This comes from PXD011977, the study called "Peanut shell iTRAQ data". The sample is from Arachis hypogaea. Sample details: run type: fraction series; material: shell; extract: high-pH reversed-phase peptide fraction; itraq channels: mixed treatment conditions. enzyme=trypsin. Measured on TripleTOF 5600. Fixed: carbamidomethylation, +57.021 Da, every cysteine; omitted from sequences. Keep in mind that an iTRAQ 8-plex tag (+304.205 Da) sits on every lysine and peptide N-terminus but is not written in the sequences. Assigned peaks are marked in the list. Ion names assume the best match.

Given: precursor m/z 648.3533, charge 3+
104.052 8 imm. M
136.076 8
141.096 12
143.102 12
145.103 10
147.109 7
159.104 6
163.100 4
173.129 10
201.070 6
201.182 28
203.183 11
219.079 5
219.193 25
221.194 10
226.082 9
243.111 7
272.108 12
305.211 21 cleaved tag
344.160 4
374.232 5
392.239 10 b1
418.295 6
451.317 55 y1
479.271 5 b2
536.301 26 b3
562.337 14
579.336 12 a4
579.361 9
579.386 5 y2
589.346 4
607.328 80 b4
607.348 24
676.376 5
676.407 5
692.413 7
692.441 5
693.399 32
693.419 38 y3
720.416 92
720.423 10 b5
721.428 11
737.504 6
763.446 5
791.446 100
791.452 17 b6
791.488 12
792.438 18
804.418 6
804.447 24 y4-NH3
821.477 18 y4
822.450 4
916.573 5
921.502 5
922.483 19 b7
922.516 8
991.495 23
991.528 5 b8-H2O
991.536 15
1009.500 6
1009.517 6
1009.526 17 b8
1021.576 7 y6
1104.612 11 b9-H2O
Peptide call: SSGALAMSLQNQK, almost certain, 99%
Molecular formula: C68[13C]14H143N23[15N]2O26S
Mass error: -19.9 ppm
Intensity explained: 38%
Cleavages seen: 12 of 12
Residues whose order the peaks leave open: none